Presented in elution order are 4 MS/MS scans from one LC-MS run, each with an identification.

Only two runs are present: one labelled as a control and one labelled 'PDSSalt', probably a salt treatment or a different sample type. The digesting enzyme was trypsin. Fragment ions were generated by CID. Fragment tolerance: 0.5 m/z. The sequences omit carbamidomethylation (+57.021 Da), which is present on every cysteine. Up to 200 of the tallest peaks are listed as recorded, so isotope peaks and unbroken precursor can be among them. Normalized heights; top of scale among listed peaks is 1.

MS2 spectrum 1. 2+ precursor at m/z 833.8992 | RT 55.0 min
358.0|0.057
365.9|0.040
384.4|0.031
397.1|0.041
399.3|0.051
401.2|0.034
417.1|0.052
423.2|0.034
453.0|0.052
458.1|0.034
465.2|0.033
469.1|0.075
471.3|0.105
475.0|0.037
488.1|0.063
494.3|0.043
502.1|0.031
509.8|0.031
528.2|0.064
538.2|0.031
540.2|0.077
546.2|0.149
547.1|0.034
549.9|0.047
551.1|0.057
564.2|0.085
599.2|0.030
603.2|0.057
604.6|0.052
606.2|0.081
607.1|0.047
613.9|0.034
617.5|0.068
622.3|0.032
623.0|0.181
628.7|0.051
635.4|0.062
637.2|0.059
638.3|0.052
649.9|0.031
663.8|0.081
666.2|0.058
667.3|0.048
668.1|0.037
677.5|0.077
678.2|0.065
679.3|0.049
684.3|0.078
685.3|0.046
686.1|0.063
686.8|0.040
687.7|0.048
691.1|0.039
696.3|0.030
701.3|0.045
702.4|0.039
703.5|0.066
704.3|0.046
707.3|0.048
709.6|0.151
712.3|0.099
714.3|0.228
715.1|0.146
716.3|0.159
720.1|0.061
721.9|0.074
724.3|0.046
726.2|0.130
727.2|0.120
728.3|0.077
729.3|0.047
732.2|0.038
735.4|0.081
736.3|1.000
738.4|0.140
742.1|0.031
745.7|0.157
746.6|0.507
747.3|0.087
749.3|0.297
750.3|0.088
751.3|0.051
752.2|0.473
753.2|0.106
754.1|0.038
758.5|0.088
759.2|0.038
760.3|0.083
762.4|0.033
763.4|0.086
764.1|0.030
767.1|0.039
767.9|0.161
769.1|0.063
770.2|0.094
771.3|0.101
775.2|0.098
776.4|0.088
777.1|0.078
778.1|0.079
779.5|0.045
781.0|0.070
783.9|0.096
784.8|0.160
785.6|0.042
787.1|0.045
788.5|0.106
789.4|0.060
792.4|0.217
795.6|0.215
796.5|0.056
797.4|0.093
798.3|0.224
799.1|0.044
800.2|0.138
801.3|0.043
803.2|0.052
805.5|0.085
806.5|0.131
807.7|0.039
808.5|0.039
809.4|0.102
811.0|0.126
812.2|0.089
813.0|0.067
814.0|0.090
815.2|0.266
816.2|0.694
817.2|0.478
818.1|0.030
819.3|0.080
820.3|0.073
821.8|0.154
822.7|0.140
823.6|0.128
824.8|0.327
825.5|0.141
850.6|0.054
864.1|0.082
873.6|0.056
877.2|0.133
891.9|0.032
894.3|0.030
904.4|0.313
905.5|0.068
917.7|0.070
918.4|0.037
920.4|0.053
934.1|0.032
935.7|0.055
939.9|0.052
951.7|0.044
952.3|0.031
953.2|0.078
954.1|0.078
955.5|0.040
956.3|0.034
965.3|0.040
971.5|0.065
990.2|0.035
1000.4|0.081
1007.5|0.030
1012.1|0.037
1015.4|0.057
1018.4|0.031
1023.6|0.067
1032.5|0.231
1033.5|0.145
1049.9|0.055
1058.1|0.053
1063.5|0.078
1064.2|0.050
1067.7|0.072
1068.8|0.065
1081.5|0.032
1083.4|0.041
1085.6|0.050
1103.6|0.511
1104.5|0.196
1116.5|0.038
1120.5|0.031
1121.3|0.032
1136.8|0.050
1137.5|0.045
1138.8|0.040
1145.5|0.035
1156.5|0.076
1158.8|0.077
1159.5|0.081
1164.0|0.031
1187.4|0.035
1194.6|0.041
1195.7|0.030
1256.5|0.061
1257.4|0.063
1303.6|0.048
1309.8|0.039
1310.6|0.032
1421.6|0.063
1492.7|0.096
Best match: FSETVAQSDVDEALR
Posterior probability: 99%
Other possibilities: nothing close
Calculated mass: 1665.7846 Da | Order taken from the database: F1-E3, V10-L14
Marked peaks: {"465.2": "b4", "471.3": "y4-NH3", "546.2": "b5-H2O", "547.1": "b5-H2O isotope", "564.2": "b5", "635.4": "b6", "763.4": "b7", "824.8": "precursor-H2O²⁺", "850.6": "b8", "904.4": "y8", "905.5": "y8 isotope", "965.3": "b9", "1032.5": "y9", "1033.5": "y9 isotope", "1085.6": "y10-H2O", "1103.6": "y10", "1104.5": "y10 isotope", "1303.6": "y12", "1492.7": "b14"}

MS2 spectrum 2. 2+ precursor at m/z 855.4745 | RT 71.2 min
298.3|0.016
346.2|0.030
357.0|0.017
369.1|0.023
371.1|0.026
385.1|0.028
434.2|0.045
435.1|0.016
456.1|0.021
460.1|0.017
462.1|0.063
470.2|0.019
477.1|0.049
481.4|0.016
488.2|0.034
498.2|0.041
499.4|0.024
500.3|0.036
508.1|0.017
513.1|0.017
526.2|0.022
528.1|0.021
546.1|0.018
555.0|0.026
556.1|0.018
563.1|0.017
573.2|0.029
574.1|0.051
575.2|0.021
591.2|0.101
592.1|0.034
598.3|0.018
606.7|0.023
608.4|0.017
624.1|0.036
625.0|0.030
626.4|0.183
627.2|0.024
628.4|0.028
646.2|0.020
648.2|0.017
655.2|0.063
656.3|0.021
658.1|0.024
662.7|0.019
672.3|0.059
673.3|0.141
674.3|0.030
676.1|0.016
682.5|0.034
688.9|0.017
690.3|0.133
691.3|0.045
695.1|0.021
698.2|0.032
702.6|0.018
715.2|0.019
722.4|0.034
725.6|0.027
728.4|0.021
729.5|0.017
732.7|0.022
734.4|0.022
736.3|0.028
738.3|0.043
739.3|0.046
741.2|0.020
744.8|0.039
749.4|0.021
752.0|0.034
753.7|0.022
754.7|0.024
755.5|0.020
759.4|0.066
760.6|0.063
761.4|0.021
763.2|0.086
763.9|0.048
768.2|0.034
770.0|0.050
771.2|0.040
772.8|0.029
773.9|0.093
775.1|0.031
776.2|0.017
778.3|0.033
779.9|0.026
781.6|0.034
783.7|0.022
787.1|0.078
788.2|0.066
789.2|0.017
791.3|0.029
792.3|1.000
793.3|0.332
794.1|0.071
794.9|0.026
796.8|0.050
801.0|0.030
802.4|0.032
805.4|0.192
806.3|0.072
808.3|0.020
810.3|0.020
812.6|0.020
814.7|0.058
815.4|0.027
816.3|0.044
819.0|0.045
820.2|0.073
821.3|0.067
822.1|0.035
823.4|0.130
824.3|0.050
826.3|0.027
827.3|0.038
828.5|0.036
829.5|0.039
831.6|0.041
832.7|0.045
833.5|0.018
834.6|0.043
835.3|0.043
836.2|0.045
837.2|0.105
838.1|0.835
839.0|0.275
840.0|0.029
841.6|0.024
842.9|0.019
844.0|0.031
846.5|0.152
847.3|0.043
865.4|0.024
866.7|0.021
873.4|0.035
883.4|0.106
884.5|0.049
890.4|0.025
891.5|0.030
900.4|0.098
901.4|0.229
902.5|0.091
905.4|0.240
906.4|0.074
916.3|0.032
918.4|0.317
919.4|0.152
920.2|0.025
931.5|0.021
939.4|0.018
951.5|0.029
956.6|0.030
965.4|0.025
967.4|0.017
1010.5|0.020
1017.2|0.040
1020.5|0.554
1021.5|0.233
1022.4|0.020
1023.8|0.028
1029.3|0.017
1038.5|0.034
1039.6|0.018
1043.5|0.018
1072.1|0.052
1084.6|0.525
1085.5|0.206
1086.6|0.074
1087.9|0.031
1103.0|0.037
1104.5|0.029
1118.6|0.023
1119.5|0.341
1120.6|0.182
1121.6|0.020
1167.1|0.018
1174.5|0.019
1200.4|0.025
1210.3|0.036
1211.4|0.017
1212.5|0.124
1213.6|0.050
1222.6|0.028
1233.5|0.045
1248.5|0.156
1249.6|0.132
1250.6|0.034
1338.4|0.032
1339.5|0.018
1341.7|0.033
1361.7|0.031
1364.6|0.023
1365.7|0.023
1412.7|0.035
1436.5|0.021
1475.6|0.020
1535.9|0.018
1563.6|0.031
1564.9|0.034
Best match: AILAEQPDISAIAELR
Posterior probability: 99%
Other possibilities: nothing close
Calculated mass: 1708.9359 Da | Order taken from the database: A1-I2, P7-D8, A11-I12, A13-R16
Marked peaks: {"369.1": "b4", "488.2": "y4", "498.2": "b5", "626.4": "b6", "627.2": "b6 isotope", "672.3": "y6", "759.4": "y7", "763.2": "y14²⁺", "838.1": "b8", "839.0": "b8 isotope", "846.5": "precursor-H2O²⁺", "951.5": "b9", "1020.5": "b10-H2O", "1038.5": "b10", "1039.6": "b10 isotope", "1084.6": "y10", "1085.5": "y10 isotope", "1212.5": "y11", "1213.6": "y11 isotope", "1222.6": "b12", "1341.7": "y12", "1412.7": "y13"}

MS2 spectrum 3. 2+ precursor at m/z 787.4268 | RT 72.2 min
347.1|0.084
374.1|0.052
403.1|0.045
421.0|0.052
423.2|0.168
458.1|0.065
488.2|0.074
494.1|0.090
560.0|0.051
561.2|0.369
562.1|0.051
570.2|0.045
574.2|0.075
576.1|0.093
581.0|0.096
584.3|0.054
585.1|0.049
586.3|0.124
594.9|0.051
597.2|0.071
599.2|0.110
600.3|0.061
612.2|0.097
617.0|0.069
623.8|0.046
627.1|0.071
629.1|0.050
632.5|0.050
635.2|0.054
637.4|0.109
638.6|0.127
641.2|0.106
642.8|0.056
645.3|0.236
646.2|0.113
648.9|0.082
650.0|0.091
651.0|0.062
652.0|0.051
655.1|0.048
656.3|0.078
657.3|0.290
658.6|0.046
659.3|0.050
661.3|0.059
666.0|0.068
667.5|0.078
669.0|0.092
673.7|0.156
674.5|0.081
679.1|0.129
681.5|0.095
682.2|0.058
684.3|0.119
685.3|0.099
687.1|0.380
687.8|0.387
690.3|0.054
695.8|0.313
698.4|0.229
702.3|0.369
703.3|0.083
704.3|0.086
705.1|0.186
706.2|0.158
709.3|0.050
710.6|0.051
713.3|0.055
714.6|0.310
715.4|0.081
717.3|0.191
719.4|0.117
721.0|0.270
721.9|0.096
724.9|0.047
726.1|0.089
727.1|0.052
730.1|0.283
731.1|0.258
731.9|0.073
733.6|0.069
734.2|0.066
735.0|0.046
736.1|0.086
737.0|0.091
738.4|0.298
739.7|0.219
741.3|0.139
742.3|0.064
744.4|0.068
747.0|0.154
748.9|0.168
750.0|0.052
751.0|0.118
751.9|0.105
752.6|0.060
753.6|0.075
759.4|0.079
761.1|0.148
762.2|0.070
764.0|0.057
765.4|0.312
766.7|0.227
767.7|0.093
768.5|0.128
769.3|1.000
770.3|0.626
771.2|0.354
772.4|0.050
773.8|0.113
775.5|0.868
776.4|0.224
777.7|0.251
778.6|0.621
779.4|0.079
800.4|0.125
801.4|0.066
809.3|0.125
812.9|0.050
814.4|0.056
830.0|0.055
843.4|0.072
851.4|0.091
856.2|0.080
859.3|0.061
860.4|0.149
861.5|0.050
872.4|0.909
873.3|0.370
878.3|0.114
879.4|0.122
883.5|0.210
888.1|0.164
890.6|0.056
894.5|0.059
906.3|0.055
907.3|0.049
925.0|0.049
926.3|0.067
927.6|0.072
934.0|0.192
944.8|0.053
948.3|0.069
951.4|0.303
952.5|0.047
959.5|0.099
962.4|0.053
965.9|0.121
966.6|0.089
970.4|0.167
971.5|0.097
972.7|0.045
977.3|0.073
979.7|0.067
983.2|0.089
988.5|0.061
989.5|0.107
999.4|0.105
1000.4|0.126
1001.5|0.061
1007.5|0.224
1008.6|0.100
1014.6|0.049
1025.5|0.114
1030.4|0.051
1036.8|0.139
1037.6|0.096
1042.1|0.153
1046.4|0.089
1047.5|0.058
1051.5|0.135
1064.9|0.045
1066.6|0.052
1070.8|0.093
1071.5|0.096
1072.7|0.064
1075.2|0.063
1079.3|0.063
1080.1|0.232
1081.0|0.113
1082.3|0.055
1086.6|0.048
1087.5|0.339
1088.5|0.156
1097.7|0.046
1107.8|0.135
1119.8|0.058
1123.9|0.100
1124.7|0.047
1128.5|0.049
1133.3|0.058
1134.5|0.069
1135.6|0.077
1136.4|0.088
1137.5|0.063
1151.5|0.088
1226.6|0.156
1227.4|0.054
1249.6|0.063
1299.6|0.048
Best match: LFLLSQPDVDDLAK
Posterior probability: 99%
Other possibilities: nothing close
Calculated mass: 1572.8399 Da | Order taken from the database: L1-L4, D8-V9, D11-K14
Marked peaks: {"561.2": "y5", "562.1": "y5 isotope", "574.2": "b5", "684.3": "b6-H2O", "702.3": "b6", "703.3": "b6 isotope", "775.5": "y7", "776.4": "y7 isotope", "778.6": "precursor-H2O²⁺", "872.4": "y8", "873.3": "y8 isotope", "1000.4": "y9", "1001.5": "y9 isotope", "1087.5": "y10", "1088.5": "y10 isotope", "1128.5": "b10", "1226.6": "b11-NH3", "1227.4": "b11-NH3 isotope"}

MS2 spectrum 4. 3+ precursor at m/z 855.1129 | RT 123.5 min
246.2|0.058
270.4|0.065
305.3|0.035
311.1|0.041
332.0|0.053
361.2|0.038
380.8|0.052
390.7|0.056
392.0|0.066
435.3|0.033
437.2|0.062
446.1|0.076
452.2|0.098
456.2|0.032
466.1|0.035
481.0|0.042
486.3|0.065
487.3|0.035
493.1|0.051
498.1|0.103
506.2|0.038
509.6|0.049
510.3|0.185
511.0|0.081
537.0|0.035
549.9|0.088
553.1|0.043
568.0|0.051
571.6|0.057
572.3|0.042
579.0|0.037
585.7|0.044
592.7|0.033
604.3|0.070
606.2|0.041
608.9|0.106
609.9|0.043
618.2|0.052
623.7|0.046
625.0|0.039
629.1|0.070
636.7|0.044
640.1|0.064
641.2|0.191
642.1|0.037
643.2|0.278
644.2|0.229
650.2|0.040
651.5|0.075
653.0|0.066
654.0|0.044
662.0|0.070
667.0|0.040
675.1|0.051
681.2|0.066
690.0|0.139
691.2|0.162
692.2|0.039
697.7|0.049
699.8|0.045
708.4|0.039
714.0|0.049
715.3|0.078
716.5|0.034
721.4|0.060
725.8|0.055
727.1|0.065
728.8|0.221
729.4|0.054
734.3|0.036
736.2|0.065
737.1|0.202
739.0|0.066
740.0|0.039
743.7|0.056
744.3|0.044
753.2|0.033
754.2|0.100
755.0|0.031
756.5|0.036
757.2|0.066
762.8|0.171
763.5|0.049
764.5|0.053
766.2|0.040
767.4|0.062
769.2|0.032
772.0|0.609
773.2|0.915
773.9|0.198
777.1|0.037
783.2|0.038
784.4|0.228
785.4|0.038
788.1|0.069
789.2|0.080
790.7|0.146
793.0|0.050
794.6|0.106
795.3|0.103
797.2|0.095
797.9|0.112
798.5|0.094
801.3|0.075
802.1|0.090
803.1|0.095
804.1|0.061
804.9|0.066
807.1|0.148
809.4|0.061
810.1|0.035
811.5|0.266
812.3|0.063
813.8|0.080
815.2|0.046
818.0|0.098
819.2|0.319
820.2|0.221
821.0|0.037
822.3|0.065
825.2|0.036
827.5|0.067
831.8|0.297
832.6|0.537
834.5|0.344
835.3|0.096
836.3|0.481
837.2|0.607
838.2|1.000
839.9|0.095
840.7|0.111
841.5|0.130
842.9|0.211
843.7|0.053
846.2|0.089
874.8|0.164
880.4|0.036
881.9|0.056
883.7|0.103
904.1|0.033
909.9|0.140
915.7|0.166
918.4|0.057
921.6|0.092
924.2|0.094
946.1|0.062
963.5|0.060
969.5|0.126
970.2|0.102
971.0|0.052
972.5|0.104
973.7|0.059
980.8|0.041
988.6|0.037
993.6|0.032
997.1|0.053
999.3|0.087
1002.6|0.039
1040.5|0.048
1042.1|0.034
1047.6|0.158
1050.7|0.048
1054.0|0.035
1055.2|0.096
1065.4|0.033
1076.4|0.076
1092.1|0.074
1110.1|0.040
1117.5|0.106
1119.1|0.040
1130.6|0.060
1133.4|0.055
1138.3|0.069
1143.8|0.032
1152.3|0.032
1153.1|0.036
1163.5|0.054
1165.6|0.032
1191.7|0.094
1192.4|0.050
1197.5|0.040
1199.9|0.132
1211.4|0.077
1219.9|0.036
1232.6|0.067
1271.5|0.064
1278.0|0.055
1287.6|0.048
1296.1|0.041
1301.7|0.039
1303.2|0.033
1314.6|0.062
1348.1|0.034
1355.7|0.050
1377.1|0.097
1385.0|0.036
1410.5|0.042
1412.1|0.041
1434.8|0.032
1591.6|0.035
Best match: AALAEFISTLIFVFAGQGSGMAFSK
Posterior probability: 90%
Other possibilities: nothing close
Calculated mass: 2562.3192 Da | Order taken from the database: A1-E5, F6-I11, F12-F14, G16-Q17, G18-M21, A22-K25
Marked peaks: {"452.2": "y4", "456.2": "b5", "762.8": "b14²⁺", "784.4": "y8", "789.2": "b15-H2O²⁺", "797.9": "b15²⁺", "915.7": "y18-H2O²⁺", "969.5": "y10", "1040.5": "y11", "1047.6": "b21-H2O²⁺", "1130.6": "b11"}